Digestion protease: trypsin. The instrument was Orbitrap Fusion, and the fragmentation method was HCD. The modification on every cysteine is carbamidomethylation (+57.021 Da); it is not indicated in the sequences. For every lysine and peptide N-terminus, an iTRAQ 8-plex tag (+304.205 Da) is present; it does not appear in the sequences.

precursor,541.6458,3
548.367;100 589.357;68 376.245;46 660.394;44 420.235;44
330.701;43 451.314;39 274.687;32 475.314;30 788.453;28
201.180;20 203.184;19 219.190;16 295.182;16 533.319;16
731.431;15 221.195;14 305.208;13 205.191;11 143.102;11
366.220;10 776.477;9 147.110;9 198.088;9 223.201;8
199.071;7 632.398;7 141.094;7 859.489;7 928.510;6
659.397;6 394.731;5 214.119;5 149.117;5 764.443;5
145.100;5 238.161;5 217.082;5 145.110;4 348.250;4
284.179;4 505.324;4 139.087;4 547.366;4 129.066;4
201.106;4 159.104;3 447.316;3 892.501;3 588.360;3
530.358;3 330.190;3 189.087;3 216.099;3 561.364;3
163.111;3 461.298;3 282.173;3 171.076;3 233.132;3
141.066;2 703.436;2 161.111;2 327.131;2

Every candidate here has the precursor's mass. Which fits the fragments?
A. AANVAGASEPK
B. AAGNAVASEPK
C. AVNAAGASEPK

Answer: C, AVNAAGASEPK.

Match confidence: very strong
Matched peaks: {"y1+ +K": 451.31, "y2+ +P": 548.37, "y2++": 274.69, "y4+ +SE": 764.44, "y6+ +GA": 892.50, "b1+ +A": 376.25, "b2+ +V": 475.31, "b3+ +N": 589.36, "b4+ +A": 660.39, "b5+ +A": 731.43, "b6+ +G": 788.45, "b7+ +A": 859.49, "y2-H2O+": 530.36, "y3-H2O+": 659.40, "b8-H2O+": 928.51, "a1+": 348.25, "a2+": 447.32, "a3+": 561.36, "a4+": 632.40, "a5+": 703.44, "int AG": 129.07, "int SE-CO": 189.09, "int GAS-H2O": 198.09, "int SE-H2O": 199.07, "int VN": 214.12, "int GAS": 216.10, "int SE": 217.08}